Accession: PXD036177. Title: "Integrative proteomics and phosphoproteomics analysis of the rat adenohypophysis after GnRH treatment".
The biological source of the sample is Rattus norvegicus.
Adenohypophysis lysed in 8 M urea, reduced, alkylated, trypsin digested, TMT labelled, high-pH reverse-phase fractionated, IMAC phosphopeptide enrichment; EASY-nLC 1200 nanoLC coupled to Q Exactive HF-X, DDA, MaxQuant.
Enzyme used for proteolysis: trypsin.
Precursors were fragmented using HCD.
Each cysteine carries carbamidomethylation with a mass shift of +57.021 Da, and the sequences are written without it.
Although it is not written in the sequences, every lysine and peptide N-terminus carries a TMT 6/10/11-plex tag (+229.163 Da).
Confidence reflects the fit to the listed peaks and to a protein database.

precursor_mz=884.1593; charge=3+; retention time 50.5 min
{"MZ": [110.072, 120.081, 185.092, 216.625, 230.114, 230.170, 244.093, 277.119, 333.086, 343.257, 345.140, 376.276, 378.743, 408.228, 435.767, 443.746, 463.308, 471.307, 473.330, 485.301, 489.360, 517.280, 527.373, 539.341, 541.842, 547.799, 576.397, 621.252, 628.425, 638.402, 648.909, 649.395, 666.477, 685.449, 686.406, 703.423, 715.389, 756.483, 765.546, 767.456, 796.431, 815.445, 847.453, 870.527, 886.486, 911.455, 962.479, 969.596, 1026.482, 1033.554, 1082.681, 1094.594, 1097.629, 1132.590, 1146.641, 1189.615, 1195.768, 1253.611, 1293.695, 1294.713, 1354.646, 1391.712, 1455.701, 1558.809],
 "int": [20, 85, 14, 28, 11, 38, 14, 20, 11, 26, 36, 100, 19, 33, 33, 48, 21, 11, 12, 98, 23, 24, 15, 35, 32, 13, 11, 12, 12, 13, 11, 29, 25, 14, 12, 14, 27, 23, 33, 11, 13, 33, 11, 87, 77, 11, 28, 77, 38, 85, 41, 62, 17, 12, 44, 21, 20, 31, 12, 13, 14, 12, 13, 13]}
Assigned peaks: [(376.28, "y1 +K"), (489.36, "y2 +L"), (649.40, "y3 +C"), (796.43, "y4 +M[Oxidation]"), (911.46, "y5 +D"), (1026.48, "y6 +D"), (1253.61, "y9 +GGI"), (1354.65, "y10 +T"), (1455.70, "y11 +T"), (343.26, "b1 +I"), (527.37, "b3 +LA"), (628.43, "b4 +T"), (685.45, "b5 +G"), (756.48, "b6 +A"), (870.53, "b7 +N"), (969.60, "b8 +V"), (1082.68, "b9 +I"), (1195.77, "b10 +L"), (847.45, "y5-CH4SO"), (962.48, "y6-CH4SO"), (1132.59, "y8-CH4SO"), (1189.62, "y9-CH4SO"), (1391.71, "y11-CH4SO"), (230.11, "internal ATG"), (230.17, "cleaved tag")]
Top candidate: ILATGANVILTTGGIDDM[Oxidation]CLK
Match confidence: 99%
Could also be: none
Modified residues: oxidation on M18
Formula: C109[13C]8H202N26[15N]2O36S2
Theoretical neutral mass: 2649.4487 Da
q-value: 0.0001
Protein match: T-complex protein 1 subunit alpha (Tcp1, P28480)
Taxon: Rattus norvegicus
Measured neutral mass: 2649.456 Da
Stretches of unproven order: L2-A3, G13-I15
Further peaks fit a co-eluting peptide: IPLIVCGDFNAEPTEEVYK, charge 3, m/z 884.81; its peaks: y2 539.34, b4 666.48, b5 765.55, y4 767.46, y7 1094.59, b8 1097.63, b12 1558.81